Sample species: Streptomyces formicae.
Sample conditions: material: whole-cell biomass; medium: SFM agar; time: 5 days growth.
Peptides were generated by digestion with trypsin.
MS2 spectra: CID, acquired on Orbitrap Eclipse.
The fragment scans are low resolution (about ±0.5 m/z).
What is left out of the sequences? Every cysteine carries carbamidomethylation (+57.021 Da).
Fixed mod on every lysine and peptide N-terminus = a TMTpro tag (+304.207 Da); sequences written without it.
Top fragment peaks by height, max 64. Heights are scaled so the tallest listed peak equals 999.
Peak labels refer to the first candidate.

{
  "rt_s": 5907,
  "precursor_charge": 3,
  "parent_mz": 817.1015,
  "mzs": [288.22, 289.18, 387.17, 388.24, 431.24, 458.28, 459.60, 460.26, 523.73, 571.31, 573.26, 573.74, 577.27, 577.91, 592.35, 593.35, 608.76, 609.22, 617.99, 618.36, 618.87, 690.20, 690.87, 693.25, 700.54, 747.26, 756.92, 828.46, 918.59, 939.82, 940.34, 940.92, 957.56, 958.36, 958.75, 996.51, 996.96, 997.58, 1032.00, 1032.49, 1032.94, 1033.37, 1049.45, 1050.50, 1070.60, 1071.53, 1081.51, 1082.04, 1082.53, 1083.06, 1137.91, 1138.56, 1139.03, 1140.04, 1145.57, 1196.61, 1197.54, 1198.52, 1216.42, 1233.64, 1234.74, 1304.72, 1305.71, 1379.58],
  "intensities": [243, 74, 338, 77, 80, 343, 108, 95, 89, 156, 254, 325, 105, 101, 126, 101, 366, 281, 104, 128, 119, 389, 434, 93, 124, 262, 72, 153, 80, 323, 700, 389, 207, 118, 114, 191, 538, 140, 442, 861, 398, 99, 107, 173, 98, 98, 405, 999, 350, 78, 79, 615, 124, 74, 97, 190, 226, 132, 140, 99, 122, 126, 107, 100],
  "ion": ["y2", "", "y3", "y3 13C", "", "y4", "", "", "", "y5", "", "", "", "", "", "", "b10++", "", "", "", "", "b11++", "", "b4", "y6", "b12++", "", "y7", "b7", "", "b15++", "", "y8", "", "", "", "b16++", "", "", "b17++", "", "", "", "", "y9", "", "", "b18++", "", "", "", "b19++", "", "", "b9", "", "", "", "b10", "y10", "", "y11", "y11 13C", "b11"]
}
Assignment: GSEDPAGQVAYLEQEIAVLR, probability 99%
Formula: C101[13C]7H174N26[15N]2O36; Precursor mass error: +0.2 ppm; Bond coverage: 13 of 19; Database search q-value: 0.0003; Organism: Streptomyces formicae; Observed mass: 2448.283 Da